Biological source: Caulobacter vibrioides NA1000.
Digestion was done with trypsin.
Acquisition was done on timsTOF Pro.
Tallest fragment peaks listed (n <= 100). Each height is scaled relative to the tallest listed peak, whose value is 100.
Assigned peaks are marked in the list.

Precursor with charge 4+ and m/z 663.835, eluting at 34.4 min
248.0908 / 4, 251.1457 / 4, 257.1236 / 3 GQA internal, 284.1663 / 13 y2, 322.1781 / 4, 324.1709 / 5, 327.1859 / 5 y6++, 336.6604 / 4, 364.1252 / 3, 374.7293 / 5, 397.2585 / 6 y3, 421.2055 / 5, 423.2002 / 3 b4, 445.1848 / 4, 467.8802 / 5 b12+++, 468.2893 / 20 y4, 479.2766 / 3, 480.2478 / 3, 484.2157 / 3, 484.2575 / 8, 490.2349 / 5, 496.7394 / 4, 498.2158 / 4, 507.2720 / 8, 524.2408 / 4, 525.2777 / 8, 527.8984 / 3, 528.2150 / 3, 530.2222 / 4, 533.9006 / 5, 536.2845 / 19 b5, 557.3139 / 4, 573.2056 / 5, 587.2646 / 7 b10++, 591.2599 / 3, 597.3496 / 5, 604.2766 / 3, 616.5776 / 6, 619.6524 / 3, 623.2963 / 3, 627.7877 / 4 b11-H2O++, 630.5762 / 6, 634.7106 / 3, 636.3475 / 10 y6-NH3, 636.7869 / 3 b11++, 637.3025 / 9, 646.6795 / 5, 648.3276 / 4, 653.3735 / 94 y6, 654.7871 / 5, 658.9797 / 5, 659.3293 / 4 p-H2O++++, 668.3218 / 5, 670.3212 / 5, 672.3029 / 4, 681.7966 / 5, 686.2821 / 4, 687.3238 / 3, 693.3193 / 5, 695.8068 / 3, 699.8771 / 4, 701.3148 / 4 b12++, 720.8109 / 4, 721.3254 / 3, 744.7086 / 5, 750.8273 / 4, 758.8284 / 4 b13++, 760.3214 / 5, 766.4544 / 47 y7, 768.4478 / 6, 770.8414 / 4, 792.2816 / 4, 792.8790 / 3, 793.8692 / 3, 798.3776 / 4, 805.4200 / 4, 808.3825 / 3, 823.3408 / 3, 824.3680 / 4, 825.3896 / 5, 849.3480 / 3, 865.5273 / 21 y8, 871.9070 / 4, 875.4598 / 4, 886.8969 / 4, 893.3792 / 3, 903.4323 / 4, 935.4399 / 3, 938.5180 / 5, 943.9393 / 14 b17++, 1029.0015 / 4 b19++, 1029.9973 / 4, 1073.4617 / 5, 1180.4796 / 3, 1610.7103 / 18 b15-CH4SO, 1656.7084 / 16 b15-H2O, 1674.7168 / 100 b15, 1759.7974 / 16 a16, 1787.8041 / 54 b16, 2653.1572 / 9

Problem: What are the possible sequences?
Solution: GDLHIDM[Oxidation]HHTVEDTGIVLGQAIHK, near certain

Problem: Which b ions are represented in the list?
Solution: b4, b5, b10, b11, b12, b13, b15, b16, b17 and b19.

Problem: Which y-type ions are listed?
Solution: y2, y3, y4, y6, y7 and y8.

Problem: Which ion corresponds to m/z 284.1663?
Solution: m/z: 284.1663 | Ion: y2 | Description: the last 2 residues (HK), charge 1+

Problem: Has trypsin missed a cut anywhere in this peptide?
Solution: No site was missed.